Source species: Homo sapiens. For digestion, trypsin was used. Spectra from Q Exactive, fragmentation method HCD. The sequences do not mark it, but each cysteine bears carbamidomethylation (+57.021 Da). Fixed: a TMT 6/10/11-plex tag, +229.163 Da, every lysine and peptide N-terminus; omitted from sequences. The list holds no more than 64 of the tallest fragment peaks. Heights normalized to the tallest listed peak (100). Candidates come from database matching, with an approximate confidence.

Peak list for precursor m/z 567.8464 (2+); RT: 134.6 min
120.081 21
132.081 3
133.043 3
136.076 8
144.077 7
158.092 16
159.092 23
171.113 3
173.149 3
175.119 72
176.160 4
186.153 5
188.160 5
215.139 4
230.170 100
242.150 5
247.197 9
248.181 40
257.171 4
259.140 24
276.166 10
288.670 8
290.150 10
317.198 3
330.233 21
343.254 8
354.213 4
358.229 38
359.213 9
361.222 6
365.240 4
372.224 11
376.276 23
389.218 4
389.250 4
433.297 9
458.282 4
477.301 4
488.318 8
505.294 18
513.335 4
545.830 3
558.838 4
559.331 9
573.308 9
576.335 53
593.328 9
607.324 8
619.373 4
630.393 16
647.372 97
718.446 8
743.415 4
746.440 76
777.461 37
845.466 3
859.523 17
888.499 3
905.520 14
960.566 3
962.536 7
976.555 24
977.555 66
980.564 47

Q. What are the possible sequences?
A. QFAAVLTR
Match probability: 99%
Runners-up: none close

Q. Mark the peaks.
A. Imm-F 120.08; y1-NH3 158.09; AV internal 171.11; y1 175.12; LT internal 215.14; whole tag 230.17; AAV internal 242.15; y2-NH3 259.14; y2 276.17; FAA internal 290.15; a1 330.23; b1 358.23; y3-NH3 372.22; FAAV internal 389.22; y3 389.25; a2 477.30; y4 488.32; b2 505.29; prec-H2O++ 558.84; prec-NH3++ 559.33; b3 576.34; a4 619.37; y6 630.39; b4 647.37; a5 718.45; b5 746.44; y7 777.46; b6 859.52; b7 960.57

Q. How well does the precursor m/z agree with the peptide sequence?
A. Theory gives m/z 567.8453; the error is then +2.0 ppm.